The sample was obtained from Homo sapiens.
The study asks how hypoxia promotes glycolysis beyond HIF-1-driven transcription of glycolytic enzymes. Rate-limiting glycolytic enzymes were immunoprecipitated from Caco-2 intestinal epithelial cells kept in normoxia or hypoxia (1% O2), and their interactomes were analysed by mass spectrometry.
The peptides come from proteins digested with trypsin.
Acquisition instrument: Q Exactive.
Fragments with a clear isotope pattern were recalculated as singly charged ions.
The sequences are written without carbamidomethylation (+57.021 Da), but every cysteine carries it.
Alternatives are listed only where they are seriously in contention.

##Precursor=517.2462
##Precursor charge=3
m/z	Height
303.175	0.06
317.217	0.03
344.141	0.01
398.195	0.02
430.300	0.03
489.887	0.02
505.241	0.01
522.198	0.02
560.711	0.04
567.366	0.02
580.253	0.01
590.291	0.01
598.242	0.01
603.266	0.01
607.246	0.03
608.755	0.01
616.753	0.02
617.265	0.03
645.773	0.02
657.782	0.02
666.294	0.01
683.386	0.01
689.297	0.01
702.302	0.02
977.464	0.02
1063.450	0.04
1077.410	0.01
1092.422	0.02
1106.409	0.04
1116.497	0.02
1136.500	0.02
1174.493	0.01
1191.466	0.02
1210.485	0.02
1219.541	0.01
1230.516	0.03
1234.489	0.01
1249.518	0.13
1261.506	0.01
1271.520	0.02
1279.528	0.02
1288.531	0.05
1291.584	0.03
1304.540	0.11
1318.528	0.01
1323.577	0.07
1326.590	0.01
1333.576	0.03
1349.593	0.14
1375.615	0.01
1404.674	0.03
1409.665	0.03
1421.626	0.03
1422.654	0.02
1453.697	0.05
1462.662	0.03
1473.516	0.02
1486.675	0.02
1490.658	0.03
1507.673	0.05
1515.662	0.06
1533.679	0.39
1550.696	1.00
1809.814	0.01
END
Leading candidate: SLTNDWEDHLAVK with a sodium ion in place of a proton (+21.982 Da) (unlocalised) [40%]
Ion assignments: y3 (317.217); b4-H2O (398.195); y4 (430.300); b9 2+ (560.711); y5 (567.366); b10-NH3 2+ (608.755); b10 2+ (617.265); y11-H2O 2+ (666.294); b12 2+ (702.302); y9-H2O (1116.497); b11 (1304.540); y11 (1349.593); y12 (1462.662)